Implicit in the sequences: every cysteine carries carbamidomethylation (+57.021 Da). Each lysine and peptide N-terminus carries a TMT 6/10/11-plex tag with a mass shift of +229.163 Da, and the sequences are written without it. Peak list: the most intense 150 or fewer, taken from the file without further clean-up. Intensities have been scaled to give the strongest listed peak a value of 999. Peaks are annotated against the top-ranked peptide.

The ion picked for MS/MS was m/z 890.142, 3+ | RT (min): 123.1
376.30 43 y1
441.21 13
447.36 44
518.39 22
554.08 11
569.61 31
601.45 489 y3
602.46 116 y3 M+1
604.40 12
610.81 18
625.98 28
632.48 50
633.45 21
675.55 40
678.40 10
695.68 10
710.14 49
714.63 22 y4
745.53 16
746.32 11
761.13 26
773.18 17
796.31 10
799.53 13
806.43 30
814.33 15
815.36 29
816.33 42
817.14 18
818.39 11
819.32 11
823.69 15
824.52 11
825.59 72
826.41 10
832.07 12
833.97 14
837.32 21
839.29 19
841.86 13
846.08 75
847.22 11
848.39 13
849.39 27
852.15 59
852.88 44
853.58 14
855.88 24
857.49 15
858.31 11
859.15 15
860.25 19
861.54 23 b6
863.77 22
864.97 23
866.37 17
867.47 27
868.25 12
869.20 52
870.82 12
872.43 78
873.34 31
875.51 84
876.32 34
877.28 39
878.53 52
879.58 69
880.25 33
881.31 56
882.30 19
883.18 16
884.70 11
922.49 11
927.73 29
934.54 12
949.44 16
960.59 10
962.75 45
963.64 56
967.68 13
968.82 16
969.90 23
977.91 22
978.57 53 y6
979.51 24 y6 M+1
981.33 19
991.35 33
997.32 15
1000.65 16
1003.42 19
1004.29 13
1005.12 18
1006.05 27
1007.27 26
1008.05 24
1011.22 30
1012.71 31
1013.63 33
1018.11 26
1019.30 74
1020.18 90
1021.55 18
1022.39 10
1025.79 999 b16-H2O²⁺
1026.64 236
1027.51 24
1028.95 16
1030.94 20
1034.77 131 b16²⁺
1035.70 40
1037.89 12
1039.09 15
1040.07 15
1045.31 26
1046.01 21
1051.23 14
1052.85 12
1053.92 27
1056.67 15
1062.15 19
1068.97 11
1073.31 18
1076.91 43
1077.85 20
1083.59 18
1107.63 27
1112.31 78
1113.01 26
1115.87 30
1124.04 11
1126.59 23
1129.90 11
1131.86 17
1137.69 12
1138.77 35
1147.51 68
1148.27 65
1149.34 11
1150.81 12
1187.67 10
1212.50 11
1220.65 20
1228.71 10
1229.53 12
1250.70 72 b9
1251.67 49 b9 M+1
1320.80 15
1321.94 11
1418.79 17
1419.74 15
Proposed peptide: TTEDGQYIIPDEVYTIPQK (90%)
Modified residues: only the fixed ones
Monoisotopic mass: 2667.4049 Da
Taxon: Mus musculus
Residues whose order the peaks leave open: T1-Q6, Y7-I9, P10-V13, Y14-T15, P17-Q18

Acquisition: The biological material was derived from Mus musculus. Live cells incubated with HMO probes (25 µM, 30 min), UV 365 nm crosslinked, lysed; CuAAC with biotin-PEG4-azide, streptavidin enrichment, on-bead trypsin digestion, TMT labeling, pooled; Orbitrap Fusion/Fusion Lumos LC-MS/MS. Sample details: strain: RAW 264.7; material: macrophage cells; extract: streptavidin enrichment of probe-crosslinked proteins. Cleavage enzyme: trypsin. Which fragmentation method? CID. The fragment scans are low resolution (about ±0.5 m/z).